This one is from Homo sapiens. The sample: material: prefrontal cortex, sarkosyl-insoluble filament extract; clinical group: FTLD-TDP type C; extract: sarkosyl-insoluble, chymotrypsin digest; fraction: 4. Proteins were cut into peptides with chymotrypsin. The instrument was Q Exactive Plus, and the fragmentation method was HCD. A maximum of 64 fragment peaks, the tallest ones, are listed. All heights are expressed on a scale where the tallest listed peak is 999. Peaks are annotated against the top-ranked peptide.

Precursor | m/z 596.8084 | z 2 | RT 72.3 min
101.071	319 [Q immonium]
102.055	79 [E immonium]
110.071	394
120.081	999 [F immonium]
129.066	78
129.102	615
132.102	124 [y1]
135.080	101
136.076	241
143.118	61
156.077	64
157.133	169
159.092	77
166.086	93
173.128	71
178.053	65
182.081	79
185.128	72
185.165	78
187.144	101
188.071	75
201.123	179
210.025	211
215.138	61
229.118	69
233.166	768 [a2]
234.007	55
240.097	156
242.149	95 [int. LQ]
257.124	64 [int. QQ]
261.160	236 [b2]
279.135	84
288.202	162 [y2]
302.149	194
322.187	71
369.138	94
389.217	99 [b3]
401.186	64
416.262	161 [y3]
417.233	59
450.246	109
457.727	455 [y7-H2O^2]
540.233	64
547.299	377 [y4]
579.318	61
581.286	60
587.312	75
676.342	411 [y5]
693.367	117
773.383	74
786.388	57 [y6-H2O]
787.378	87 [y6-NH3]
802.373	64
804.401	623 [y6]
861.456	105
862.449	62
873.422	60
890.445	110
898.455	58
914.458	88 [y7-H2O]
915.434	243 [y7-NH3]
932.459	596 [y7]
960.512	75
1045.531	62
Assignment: FLQQEMQRL
Match probability: 99%
Other possibilities: none found
Molecular formula: C52H85N15O15S
Share of listed intensity explained: 55%
Bond coverage: 7 of 8
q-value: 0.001
Species: Homo sapiens
Neutral mass: 1191.602 Da
Residues whose order the peaks leave open: F1-L2